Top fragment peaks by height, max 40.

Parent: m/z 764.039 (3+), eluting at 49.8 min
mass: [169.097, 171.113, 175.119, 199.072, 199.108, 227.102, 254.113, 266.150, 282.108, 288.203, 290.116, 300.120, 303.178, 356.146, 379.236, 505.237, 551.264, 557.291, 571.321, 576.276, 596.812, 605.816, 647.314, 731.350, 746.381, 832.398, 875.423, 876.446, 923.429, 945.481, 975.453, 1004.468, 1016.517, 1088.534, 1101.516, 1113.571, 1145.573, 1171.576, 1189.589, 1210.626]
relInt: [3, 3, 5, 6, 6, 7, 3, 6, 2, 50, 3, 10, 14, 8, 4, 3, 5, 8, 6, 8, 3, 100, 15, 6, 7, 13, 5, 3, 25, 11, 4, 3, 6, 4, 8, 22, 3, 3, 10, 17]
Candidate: TGMLADRTELTPEEVAASDQR (confident)
Calculated monoisotopic mass: 2289.0907 Da; Backbone bonds with an ion: 12 of 20; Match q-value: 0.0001; Source protein: Membrane protein (MXAN_5028, Q1D2E0); Position in protein: 278-298; Organism: Myxococcus xanthus; Stretches of unproven order: T1-M3, L4-E9, S18-D19
Annotated peaks:
* 175.119 = y1
* 290.116 = b3
* 303.178 = y2
* 356.146 = internal-PEE
* 505.237 = y4
* 551.264 = y10^2
* 576.276 = y5
* 647.314 = y6
* 746.381 = y7
* 875.423 = y8
* 975.453 = b9
* 1004.468 = y9
* 1088.534 = b10
* 1101.516 = y10
* 1171.576 = b11-H2O
* 1189.589 = b11

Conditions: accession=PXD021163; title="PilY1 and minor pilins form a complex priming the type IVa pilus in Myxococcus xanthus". Taxonomy: Myxococcus xanthus DK 1622. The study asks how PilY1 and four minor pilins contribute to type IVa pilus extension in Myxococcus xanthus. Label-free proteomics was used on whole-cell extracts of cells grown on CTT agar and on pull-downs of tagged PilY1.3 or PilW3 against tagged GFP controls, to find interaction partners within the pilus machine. The sample: strain: DK1622 derivative. The digestion used trypsin. Recorded on Q Exactive.